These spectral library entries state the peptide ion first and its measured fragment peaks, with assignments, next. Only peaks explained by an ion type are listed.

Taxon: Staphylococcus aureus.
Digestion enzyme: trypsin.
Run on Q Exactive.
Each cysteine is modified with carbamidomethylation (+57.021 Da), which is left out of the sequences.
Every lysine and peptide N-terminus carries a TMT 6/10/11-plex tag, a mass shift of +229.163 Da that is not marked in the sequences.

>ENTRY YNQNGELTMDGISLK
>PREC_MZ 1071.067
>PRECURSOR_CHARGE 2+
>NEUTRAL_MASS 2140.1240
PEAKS
230.170 <100> tag ion; 365.238 <15> a1; 376.275 <67> y1; 393.233 <25> b1; 479.281 <6> a2; 489.359 <30> y2
507.276 <25> b2; 576.391 <47> y3; 607.340 <13> a3; 635.334 <20> b3; 689.475 <7> y4; 721.382 <6> a4
746.496 <81> y5; 749.377 <20> b4; 806.398 <11> b5; 861.523 <16> y6; 907.445 <13> a6; 918.415 <6> b6-NH3
935.440 <43> b6; 992.566 <15> y7; 1020.530 <5> a7; 1048.524 <23> b7; 1062.063 <20> parent-H2O^2+; 1093.612 <20> y8
1131.561 <5> b8-H2O; 1149.572 <16> b8; 1206.694 <15> y9; 1280.613 <8> b9; 1378.612 <11> b10-NH3; 1392.758 <11> y11
1395.639 <45> b10; 1452.662 <14> b11; 1506.802 <8> y12; 1537.750 <6> a12; 1565.745 <11> b12; 1634.773 <4> b13-H2O
1652.779 <6> b13; 1748.902 <6> y14; 1765.862 <4> b14
Confidence: secure, 99%

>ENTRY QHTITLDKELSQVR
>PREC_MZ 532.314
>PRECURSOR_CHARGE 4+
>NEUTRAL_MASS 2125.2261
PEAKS
101.071 <6> imm. Q; 110.071 <40> imm. H; 112.087 <3> imm. R-NH3; 158.092 <6> y1-NH3; 175.119 <28> y1; 187.144 <29> internal-TI-CO
197.128 <3> internal-TI-H2O; 215.139 <8> internal-TI; 216.098 <3> internal-SQ; 230.170 <30> tag ion; 257.162 <4> y2-NH3; 274.187 <3> y2
330.234 <11> a1; 358.228 <45> b1; 467.292 <69> a2; 473.292 <3> internal-DK; 487.308 <4> internal-KE; 489.278 <15> y4
495.287 <89> b2; 568.340 <19> a3; 578.324 <61> b3-H2O; 596.335 <61> b3; 691.409 <8> b4-H2O; 715.417 <6> internal-LDKE
731.404 <9> y6; 792.456 <14> b5-H2O; 810.468 <4> b5; 1088.662 <44> y7; 1203.692 <42> y8; 1316.772 <34> y9
1399.809 <7> y10-H2O; 1417.819 <100> y10; 1506.868 <3> b9-H2O; 1530.904 <25> y11
Confidence: secure, 99%